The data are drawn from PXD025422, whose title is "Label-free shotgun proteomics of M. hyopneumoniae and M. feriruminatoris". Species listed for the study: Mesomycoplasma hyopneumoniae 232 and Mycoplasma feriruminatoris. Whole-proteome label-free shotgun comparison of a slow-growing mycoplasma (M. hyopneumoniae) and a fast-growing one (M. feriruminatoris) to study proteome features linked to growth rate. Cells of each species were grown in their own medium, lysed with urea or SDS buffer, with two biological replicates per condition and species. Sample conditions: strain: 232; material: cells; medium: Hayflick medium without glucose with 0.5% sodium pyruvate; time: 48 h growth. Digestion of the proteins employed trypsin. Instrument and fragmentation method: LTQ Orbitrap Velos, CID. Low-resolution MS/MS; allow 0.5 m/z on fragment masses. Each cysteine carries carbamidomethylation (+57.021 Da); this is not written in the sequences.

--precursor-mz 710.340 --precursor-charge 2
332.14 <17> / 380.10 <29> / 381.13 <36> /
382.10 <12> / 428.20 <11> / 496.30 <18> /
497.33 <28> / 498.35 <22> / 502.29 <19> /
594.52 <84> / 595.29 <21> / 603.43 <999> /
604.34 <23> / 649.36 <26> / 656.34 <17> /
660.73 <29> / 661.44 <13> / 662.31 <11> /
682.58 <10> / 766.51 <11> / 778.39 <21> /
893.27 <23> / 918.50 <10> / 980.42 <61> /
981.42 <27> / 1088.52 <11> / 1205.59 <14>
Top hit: VDPQSDEFGINAK
Certainty: 99%
Competing matches: -
Monoisotopic mass: 1418.6678 Da
Share of listed intensity explained: 81%
Bond coverage: 7 of 12
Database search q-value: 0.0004
Specificity: one end was not made by the enzyme
Residues the ladder does not order: P3-Q4, S5-D6, G9-I10, N11-K13
Fragment matches: 332.14 is y3, 502.29 is y5, 594.52 is y11-H2O++, 603.43 is y11++, 649.36 is y6, 660.73 is y12++, 778.39 is y7, 980.42 is y9, 981.42 is y9 13C, 1088.52 is b10